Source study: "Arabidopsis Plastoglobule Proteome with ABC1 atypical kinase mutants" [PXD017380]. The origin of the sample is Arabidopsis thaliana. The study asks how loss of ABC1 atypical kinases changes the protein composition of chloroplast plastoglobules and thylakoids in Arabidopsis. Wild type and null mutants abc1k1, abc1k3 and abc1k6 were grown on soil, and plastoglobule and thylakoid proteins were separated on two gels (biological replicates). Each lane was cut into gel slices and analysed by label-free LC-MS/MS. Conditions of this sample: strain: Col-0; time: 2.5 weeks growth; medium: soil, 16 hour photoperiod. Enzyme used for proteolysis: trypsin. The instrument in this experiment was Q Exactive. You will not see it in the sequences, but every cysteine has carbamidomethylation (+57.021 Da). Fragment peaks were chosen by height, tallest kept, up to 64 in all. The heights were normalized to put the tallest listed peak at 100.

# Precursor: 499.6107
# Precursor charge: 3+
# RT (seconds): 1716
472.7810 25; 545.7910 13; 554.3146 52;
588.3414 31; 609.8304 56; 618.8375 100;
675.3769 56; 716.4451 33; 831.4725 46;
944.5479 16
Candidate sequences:
1) FLEYLDKGRVEK (very strong, 99%)
Mods: none
Chemical formula: C69H109N17O20
Calculated monoisotopic mass: 1495.8035 Da
Matched intensity: 90%
Cleavages seen: 6 of 11
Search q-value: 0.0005
Residues the ladder does not order: K7-K12
Fragment annotation: y6+ (716.4451), y7+ (831.4725), y8+ (944.5479), y8++ (472.7810), y9++ (554.3146), y10++ (618.8375), y11++ (675.3769), y10-H2O++ (609.8304)